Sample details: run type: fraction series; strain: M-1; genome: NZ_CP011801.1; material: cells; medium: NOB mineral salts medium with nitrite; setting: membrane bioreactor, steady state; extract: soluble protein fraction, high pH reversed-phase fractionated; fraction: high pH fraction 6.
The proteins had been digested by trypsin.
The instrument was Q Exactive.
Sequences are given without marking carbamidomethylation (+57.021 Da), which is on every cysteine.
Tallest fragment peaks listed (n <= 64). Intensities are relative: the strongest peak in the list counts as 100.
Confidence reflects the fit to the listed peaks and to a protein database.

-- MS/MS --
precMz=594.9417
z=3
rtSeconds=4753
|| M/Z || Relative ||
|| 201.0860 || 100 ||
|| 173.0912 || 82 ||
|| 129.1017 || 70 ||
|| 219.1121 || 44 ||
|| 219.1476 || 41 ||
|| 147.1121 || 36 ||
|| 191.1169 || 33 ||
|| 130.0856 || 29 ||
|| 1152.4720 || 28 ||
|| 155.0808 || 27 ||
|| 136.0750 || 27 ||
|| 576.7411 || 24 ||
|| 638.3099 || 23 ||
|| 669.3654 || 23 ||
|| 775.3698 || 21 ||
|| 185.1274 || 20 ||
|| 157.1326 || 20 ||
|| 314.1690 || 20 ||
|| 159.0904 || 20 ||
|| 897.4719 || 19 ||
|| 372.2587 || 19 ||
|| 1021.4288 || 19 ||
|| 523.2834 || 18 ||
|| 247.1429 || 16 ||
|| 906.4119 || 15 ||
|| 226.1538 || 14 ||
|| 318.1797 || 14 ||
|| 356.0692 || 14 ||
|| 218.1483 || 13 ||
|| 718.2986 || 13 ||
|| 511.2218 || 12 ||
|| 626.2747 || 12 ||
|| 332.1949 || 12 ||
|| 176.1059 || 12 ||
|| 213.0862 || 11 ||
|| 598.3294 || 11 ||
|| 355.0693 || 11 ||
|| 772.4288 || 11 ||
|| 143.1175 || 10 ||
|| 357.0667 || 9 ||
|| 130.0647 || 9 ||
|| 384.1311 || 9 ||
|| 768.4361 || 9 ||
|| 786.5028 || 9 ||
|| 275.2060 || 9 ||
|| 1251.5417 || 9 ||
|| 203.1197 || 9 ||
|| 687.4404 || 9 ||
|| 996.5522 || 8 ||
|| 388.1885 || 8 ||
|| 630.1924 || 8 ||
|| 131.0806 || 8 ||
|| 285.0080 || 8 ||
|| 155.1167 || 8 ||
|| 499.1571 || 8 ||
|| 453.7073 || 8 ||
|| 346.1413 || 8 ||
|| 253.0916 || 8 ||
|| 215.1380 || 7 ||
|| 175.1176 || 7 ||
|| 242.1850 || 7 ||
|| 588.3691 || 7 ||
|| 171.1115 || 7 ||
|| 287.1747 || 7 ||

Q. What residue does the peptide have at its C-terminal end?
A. The residue is lysine (K).

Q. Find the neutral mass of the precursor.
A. Neutral mass = 3 × (m/z − 1.00728) = 1781.803 Da.

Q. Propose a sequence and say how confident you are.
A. AEIAFVMDMHDFSAAK
Match confidence: almost certain
Competing matches: nothing close

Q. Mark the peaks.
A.
129.1017	y1-H2O
130.0856	y1-NH3
147.1121	y1
157.1326	IA-CO internal
173.0912	a2
185.1274	IA internal
191.1169	AF-CO internal
201.0860	b2
218.1483	y2
219.1121	AF internal
219.1476	FV-CO internal
247.1429	FV internal
253.0916	HD internal
314.1690	b3
318.1797	AFV internal
332.1949	IAF internal
346.1413	VMD internal
384.1311	DMH internal
388.1885	y7²⁺
453.7073	y8²⁺
499.1571	DMHD internal
511.2218	y9²⁺
523.2834	y5
576.7411	y10²⁺
626.2747	y11²⁺
638.3099	y6
775.3698	y7
906.4119	y8
1021.4288	y9
1152.4720	y10
1251.5417	y11

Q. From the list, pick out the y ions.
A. y1, y2, y5, y6, y7, y8, y9, y10 and y11.

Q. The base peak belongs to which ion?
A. For m/z 201.0860, the assignment is b2: the first 2 residues (AE), charge 1+.

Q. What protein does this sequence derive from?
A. MPN domain-containing protein (NITMOv2_2403, A0A0K2GCZ1), residues 75 to 90.

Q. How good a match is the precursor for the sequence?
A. Taking 594.9445 as the calculated m/z, the error equals -4.7 ppm.